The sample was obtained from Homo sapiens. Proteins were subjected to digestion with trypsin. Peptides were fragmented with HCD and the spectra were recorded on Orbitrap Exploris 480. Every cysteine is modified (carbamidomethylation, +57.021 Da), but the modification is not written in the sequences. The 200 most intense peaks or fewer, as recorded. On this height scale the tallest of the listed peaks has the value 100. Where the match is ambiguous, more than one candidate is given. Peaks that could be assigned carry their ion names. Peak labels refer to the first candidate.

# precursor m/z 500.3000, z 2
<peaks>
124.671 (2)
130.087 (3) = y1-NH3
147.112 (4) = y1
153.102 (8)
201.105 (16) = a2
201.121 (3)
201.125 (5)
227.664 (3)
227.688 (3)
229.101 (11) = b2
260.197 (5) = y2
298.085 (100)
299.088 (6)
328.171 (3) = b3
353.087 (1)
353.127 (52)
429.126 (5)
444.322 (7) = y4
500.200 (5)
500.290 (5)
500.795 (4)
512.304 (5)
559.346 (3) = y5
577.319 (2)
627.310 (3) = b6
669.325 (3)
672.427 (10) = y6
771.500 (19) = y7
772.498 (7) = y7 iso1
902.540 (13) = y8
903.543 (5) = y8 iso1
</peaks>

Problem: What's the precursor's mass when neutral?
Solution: 998.585 Da, where the mass equals 2 times (m/z − 1.00728).

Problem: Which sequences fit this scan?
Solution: PMVLDALIK
How sure: 99%
Not ruled out: -

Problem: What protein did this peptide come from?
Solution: Succinate dehydrogenase [ubiquinone] iron-sulfur subunit, mitochondrial (SDHB, P21912), residues 70 to 78.

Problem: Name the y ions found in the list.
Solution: y1, y2, y4, y5, y6, y7 and y8.